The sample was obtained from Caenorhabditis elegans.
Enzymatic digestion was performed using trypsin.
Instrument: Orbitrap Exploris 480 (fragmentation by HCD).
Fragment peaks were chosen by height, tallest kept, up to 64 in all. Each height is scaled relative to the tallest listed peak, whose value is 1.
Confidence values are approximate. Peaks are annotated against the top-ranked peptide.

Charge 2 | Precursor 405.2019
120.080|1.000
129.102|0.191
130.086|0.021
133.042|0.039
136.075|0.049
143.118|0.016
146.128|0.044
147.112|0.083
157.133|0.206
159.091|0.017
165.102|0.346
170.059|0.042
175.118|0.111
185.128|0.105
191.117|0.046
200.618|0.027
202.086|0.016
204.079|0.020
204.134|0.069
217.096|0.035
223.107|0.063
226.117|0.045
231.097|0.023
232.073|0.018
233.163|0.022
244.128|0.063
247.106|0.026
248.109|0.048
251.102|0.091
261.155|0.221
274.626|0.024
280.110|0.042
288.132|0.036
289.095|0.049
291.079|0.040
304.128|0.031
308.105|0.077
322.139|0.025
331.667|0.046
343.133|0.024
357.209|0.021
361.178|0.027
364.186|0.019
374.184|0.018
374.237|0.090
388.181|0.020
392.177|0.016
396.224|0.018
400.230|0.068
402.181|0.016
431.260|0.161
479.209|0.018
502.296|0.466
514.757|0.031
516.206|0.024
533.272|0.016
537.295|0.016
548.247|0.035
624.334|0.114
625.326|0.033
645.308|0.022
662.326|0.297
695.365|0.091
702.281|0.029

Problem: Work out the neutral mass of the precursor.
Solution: Subtract 1.00728 from the m/z and multiply the result by 2: 808.389 Da.

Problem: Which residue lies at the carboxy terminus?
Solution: The residue is lysine (K).

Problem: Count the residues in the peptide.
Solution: It has 8 residues.

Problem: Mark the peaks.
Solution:
y1 +K	147.11
y2 +G	204.13
y3 +G	261.16
y4 +L	374.24
y5 +G	431.26
y6 +A	502.30
y7 +C[Carbamidomethyl]	662.33
y7++	331.67
b2 +FC[Carbamidomethyl]	308.11
y1-H2O	129.10
y1-NH3	130.09
y3-NH3	244.13
y4-NH3	357.21
a2	280.11
int. C[Carbamidomethyl]A-CO	204.08
int. C[Carbamidomethyl]A	232.07
int. C[Carbamidomethyl]AG	289.10
int. C[Carbamidomethyl]AGL	402.18
immonium F	120.08
immonium C(cam)	133.04

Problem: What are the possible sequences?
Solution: FC[Carbamidomethyl]AGLGGK [99%]

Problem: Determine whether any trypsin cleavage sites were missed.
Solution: No site was missed.

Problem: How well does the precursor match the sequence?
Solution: Computed m/z 405.2024, giving -1.1 ppm error.